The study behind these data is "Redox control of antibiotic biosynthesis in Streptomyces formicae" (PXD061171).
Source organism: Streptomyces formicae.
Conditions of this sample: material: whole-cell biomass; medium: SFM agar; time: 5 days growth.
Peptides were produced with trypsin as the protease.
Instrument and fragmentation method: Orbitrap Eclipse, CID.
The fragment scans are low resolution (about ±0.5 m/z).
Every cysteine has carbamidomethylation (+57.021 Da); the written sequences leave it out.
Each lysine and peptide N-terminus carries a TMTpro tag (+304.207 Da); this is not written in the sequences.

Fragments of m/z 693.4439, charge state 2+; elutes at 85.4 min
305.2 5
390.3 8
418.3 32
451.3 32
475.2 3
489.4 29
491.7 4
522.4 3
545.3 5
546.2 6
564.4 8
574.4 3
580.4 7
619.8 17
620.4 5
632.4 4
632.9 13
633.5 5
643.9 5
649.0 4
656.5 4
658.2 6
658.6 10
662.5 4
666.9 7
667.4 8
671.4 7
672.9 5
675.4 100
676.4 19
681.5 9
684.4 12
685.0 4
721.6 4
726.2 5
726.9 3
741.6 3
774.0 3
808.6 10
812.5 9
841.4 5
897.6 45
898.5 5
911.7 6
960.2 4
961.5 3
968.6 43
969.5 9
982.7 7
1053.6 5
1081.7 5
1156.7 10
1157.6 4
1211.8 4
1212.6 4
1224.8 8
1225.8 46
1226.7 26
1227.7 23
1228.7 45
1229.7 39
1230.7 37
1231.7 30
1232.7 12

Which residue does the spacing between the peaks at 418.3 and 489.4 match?
A difference of 71.1 is observed; it matches alanine (A), residue mass 71.0.

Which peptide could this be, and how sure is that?
1) LAPLLVAAGTR | 0.99

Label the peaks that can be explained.
mz,ion
390.3,a(1)
418.3,b(1)
475.2,y(5)
489.4,b(2)
574.4,y(6)
681.5,b(4)-H2O
684.4,p-H2O(2+)
812.5,b(5)
897.6,y(9)
898.5,y(9) M+1
911.7,b(6)
968.6,y(10)
969.5,y(10) M+1
982.7,b(7)
1211.8,b(10)